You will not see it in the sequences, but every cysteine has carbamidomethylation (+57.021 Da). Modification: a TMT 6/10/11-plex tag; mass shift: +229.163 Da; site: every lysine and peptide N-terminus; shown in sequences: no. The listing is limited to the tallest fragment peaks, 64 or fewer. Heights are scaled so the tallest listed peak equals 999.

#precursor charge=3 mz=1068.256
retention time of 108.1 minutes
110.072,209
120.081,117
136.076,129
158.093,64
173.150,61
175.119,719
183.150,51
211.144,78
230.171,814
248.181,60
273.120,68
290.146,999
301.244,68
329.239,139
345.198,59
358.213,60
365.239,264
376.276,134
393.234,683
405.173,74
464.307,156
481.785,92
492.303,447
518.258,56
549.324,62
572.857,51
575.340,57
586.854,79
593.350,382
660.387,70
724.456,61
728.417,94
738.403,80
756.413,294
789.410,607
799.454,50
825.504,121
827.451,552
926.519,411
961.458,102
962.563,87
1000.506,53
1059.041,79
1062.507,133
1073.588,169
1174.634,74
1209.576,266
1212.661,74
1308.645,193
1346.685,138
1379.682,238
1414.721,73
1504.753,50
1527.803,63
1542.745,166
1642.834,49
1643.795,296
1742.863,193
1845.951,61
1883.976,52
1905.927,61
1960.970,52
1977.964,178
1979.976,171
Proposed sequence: VPALNTHPLFIQDLSDLVEQTLEQPR
Est. probability: 90%
Competing matches: none close
Modified residues: only the fixed ones; Intensity explained: 26%; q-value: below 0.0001; Protein: Ferrochelatase (hemH, Q31S00); Residues: 301-326
Annotation:
110.07 H immonium
120.08 F immonium
158.09 y1-NH3
175.12 y1
230.17 tag ion
301.24 a1
329.24 b1
481.79 b7(2+)
586.85 b9(2+)
660.39 b10(2+)
724.46 b5
825.50 b6
962.56 b7
1000.51 y8
1212.66 y10
1414.72 y12
1527.80 y13
1642.83 y14
1883.98 y16
Probably co-isolated: YVTYAVFTGDASILDDR (2+), giving y2 290.15, y3 405.17, b2 492.30, y4 518.26, b3 593.35, b4 756.41, y7 789.41, b5 827.45, b6 926.52, y9 961.46, y10 1062.51, b7 1073.59, b8 1174.63, y11 1209.58, y12 1308.65, b10 1346.69, y13 1379.68, b12 1504.75, y14 1542.75, y15 1643.80, y16 1742.86, b15 1845.95, b16 1960.97

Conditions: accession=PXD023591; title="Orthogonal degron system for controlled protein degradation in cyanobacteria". Sample organism: Synechococcus elongatus PCC 7942 = FACHB-805. Recorded for this sample: strain: PCC 7942; method: TMT labelling, nanoLC-MS/MS Q Exactive HF-X, HCD DDA; mixed conditions: uninduced, 2 h induced, 4 h induced degron system (3 replicates each). Proteins were subjected to digestion with trypsin.